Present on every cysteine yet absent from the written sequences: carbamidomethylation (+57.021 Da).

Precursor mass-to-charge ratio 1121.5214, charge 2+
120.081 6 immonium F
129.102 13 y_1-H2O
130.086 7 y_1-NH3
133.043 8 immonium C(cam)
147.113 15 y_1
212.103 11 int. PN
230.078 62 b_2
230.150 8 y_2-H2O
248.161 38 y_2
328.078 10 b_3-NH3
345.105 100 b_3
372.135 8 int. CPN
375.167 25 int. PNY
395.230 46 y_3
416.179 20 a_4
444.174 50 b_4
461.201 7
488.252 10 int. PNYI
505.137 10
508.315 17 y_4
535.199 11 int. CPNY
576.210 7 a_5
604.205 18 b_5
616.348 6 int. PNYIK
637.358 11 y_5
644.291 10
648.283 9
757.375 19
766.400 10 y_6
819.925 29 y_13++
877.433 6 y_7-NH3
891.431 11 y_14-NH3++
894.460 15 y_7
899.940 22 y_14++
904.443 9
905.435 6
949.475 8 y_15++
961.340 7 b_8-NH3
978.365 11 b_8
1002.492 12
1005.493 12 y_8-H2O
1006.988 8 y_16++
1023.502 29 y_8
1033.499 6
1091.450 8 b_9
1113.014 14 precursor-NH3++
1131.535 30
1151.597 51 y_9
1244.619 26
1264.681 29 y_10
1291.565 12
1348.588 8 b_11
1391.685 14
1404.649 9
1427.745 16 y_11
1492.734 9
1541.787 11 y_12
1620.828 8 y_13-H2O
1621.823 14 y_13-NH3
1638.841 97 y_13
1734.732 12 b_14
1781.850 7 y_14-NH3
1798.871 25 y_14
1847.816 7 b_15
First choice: NDDVCPNYIKEQEEIFTK
Reliability: high, 99%
PTMs: only the fixed ones
Calculated monoisotopic mass: 2241.0260 Da
Error: +1.0 ppm
Share of listed intensity explained: 84%

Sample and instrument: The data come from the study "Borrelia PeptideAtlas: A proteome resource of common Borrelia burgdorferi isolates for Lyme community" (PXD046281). Sample organism: Borreliella burgdorferi. Conditions of this sample: run type: fraction series; strain: B31-5A4; extract: total proteome, high pH reversed-phase fractionation; fraction: fraction 10.